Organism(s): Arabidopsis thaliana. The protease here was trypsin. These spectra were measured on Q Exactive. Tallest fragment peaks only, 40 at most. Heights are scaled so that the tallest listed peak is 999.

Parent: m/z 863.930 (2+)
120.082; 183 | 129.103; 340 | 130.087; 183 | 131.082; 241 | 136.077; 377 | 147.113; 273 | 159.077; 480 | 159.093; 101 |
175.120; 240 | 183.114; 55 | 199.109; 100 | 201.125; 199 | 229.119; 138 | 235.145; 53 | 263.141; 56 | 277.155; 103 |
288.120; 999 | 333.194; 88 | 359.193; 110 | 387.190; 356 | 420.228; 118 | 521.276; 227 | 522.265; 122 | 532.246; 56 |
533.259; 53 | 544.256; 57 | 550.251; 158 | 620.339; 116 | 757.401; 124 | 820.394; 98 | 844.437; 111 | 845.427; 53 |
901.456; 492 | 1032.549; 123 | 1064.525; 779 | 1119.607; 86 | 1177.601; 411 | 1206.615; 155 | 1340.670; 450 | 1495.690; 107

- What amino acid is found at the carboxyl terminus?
  Lysine, symbol K.

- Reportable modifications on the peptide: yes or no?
  No reportable modification.

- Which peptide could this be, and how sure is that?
  SAEVYLYGSHVTSWK (99%)

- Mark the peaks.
  129.103,y1-18
130.087,y1-17
131.082,a2
136.077,imm. Y
147.113,y1
159.077,b2
159.093,imm. W
183.114,int. VT-18
201.125,int. VT
229.119,int. EV
235.145,int. VY-28
263.141,int. VY
277.155,int. YL
288.120,b3
333.194,y2
359.193,a4
387.190,b4
420.228,y3
521.276,y4
532.246,b5-18
550.251,b5
620.339,y5
757.401,y6
844.437,y7
901.456,y8
1064.525,y9
1177.601,y10
1340.670,y11

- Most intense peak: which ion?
  What appears at m/z 288.120 is b3, namely the first 3 residues (SAE), charge 1+.

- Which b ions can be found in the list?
  b2, b3, b4 and b5.

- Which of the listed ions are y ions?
  y1, y2, y3, y4, y5, y6, y7, y8, y9, y10 and y11.

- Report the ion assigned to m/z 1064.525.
  m/z 1064.525 is y9: the last 9 residues (YGSHVTSWK), charge 1+.